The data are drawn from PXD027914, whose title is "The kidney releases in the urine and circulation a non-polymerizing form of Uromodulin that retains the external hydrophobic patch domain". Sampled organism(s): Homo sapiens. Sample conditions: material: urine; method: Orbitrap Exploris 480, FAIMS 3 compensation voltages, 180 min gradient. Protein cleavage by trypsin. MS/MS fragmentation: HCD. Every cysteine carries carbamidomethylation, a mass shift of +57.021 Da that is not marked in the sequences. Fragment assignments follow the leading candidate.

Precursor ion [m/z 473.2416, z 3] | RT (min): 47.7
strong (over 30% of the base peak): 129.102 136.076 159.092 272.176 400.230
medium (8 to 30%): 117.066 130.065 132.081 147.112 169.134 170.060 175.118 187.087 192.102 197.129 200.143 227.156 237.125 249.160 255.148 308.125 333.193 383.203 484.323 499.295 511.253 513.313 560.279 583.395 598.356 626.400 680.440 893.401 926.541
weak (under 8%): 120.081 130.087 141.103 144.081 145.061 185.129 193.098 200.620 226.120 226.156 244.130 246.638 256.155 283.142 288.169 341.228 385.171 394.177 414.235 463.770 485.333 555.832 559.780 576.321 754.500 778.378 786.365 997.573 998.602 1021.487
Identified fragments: {"y1": 147.112, "y2": 333.193, "y5": 576.321, "y7": 778.378, "y8": 893.401, "y9": 1021.487, "y9^2": 511.253, "y10^2": 559.780, "y1-18": 129.102, "y1-17": 130.087, "a2": 272.176, "int. GSV-18": 226.120, "int. GSV": 244.130, "imm. W": 159.092, "y10^2 13C": 560.279}
Peptide call: WIPKDDSGSVWK
Chance of being right: 0.99
Mods: none; Theoretical neutral mass: 1416.7038 Da; Cleavages seen: 7 of 11; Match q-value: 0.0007; Protein match: Arylsulfatase F (ARSF, P54793); Position in protein: 458-469; Observed mass: 1416.703 Da; Stretches of unproven order: W1-I2, D6-S7, G8-V10
Probable co-eluting peptide: SGYLAGDKLLPQR/3 at m/z 473.26, with b2 145.061, y1 175.118, b3 308.125, y3 400.230, y4 513.313, y5 626.400, y6 754.500, y8 926.541